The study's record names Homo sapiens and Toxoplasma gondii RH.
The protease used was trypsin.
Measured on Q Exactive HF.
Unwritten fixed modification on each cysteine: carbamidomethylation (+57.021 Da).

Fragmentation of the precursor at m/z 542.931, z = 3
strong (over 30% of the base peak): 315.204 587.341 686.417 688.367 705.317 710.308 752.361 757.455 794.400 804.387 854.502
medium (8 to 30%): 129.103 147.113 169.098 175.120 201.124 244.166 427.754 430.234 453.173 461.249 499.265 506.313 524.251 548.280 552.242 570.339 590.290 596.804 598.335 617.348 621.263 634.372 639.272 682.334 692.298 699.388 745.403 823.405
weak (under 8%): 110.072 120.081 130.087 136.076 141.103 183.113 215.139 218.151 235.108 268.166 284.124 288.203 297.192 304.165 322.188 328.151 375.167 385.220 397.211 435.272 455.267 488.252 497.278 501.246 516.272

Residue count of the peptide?
The peptide has 15 residues.

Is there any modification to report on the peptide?
No, nothing to report.

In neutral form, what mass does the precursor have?
1625.771 Da, found by subtracting 1.00728 from the m/z and multiplying the difference by 3.

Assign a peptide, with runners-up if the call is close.
HEADVSAIVDEANTR (prob. 99%)

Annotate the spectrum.
y6: 705.317
y7: 804.387
b7: 710.308
y5: 590.290
b7-H2O: 692.298
b6-H2O: 621.263
b5: 552.242
y4: 461.249
y1: 175.120
b6: 639.272
b4: 453.173
Imm-H: 110.072

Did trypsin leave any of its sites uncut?
No site was missed.

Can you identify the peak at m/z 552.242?
m/z 552.242 corresponds to b5, i.e. the first 5 residues (HEADV), charge 1+.